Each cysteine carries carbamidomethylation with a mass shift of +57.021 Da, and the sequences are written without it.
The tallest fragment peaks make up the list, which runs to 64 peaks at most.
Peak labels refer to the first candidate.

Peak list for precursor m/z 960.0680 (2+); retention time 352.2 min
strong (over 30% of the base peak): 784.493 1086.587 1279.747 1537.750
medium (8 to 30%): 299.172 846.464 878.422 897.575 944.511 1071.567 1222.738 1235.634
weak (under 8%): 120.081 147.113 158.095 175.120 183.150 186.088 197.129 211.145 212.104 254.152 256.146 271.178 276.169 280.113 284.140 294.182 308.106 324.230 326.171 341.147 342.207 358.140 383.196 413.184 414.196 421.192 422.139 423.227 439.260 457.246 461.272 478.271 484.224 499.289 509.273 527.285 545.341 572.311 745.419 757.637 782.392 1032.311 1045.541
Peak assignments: y1 at 147.113; y5 at 461.272; y8 at 784.493; y9 at 897.575; y12 at 1222.738; b2 at 186.088; b3 at 299.172; b5 at 527.285; b5-H2O at 509.273; a2 at 158.095; a3 at 271.178; a5 at 499.289; internal PL-CO at 183.150; internal PL at 211.145; internal LPL at 324.230; internal PLD at 326.171; internal DIGP at 383.196
Leading candidate: NALLDIGPLDLPLLGASVK (prob. 99%)
Formula: C88H151N21O26 | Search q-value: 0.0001 | Source protein: Putative M phase phosphoprotein MPP10 (BN1205_095520, B6K8K9) | Position in protein: 562-580 | Observed mass: 1918.121 Da

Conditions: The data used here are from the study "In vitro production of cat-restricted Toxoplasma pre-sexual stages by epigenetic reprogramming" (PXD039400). Species in the dataset: Homo sapiens and Toxoplasma gondii RH. Recorded for this sample: strain: RH AP2XII-1 mAID / AP2XI-2 mAID; material: infected human foreskin fibroblast cells; genotype: AP2XII-1 and AP2XI-2 conditional double knockdown (auxin-inducible degron); treatment: indole-3-acetic acid (AP2 depletion); time: 48 h; medium: DMEM with 10% fetal bovine serum. The protease here was trypsin. Spectrometer: Q Exactive HF.